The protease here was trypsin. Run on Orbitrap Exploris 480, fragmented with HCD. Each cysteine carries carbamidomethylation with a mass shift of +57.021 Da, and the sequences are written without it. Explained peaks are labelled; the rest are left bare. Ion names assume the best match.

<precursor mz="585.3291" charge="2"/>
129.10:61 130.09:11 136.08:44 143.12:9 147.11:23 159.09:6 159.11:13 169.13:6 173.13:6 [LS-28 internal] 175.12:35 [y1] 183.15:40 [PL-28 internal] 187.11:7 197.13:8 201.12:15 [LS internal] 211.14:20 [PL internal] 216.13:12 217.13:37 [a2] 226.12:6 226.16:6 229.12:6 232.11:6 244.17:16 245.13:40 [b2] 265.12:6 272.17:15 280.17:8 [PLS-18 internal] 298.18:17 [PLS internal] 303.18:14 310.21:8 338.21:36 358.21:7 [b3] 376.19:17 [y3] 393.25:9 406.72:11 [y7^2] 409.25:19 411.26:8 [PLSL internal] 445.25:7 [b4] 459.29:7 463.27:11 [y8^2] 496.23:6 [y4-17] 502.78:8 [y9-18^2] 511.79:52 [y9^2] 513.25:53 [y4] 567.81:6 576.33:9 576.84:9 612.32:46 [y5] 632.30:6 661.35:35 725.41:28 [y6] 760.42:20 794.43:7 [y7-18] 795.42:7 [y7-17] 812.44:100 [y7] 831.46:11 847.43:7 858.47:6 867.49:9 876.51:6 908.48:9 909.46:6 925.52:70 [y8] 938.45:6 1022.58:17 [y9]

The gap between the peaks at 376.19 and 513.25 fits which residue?
The residue matching the gap of 137.06 is histidine (H), residue mass 137.06.

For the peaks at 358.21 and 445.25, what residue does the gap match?
Between the peaks lies a gap of 87.04, matching serine (S), for which the residue mass is 87.03.

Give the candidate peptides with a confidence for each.
FPLSLVHSNR
Confidence: highly likely
Lower-ranked matches: none

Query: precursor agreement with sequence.
The deviation from the calculated m/z of 585.3249 is +7.1 ppm.

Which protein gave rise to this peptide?
Protein halfway (A0A8R1WFI7), residues 196 to 205.

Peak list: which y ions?
y1, y3, y4, y5, y6, y7, y8 and y9.